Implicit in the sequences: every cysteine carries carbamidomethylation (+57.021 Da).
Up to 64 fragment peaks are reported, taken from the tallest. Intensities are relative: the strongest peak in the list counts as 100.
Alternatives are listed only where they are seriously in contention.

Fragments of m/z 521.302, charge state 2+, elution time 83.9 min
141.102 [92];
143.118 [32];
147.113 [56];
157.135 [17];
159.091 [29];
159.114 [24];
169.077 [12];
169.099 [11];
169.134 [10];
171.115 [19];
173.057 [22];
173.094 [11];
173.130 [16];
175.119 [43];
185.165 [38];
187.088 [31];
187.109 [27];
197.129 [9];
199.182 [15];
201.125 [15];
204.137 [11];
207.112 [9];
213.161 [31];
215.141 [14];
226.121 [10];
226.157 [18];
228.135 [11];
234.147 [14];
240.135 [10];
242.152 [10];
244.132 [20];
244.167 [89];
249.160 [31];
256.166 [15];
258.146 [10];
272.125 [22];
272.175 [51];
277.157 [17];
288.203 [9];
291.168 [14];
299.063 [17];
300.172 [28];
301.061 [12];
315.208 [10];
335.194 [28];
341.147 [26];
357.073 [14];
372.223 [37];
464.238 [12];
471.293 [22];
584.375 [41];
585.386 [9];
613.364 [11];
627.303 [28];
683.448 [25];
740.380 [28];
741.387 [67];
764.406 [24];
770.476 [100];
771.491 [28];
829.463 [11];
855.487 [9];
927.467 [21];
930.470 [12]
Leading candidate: DGVSVLVGAPK (0.99)
Protein's organism: Rattus norvegicus; Neutral mass: 1040.589 Da
Peak assignments: y1 147.113, b2 173.057, GAP internal 226.121, y2-H2O 226.157, VGA internal 228.135, a3 244.132, y2 244.167, b3 272.125, y3 315.208, b4-H2O 341.147, y4 372.223, y5 471.293, y6 584.375, y7 683.448, y8 770.476
Probable co-eluting peptide: LWIYETSK (2+), giving y2 234.147, b2 300.172, y3 335.194, y4 464.238, y5 627.303, y6 740.380

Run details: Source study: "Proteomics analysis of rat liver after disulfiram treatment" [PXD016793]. The sample is from Rattus norvegicus. Sample conditions: strain: Sprague-Dawley; material: liver; treatment: disulfiram; dose: 100 mg/kg body weight; medium: standard diet; time: 12 weeks. The digestion used trypsin. Note that the data were acquired on Q Exactive with HCD fragmentation.